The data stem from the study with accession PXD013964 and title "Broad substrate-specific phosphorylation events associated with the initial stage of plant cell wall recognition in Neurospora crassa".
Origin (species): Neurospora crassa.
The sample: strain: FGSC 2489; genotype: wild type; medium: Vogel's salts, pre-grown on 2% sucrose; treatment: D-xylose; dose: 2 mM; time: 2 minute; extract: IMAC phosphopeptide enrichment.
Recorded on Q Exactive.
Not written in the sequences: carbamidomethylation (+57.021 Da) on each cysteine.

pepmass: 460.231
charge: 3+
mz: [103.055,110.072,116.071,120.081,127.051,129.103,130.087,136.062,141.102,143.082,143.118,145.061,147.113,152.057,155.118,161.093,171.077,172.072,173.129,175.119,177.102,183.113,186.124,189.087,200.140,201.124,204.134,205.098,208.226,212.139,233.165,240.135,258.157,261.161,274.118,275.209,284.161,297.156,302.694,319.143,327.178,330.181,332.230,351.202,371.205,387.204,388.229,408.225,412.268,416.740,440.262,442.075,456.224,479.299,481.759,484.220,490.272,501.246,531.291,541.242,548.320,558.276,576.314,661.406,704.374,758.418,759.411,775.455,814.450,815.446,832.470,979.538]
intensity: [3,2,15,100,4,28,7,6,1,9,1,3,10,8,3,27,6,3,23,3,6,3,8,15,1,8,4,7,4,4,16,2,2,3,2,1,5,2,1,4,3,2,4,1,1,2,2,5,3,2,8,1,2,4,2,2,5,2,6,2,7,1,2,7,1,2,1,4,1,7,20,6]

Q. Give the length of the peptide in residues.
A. A total of 12 residues.

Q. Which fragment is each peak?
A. [(147.113, "y1 +K"), (275.209, "y2 +K"), (332.230, "y3 +G"), (479.299, "y4 +F"), (189.087, "b2 +TS"), (129.103, "y1-H2O"), (130.087, "y1-NH3"), (548.320, "y5-H3PO4"), (661.406, "y6-H3PO4"), (775.455, "y7-H3PO4"), (388.229, "y7-H3PO4 2+"), (832.470, "y8-H3PO4"), (416.740, "y8-H3PO4 2+"), (979.538, "y9-H3PO4"), (490.272, "y9-H3PO4 2+"), (171.077, "b2-H2O"), (284.161, "b3-H2O"), (161.093, "a2"), (172.072, "internal GN"), (173.129, "internal SL-CO"), (177.102, "internal FG-CO"), (183.113, "internal SL-H2O"), (186.124, "internal GK"), (201.124, "internal SL"), (205.098, "internal FG"), (233.165, "internal LF-CO"), (261.161, "internal LF"), (319.143, "internal FGN"), (120.081, "imm(F)")]

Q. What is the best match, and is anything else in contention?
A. TSLFGNLS[Phospho]FGKK, high

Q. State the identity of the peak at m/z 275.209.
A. m/z 275.209: y2, the last 2 residues (KK), charge 1+.

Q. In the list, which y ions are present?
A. y1, y2, y3 and y4.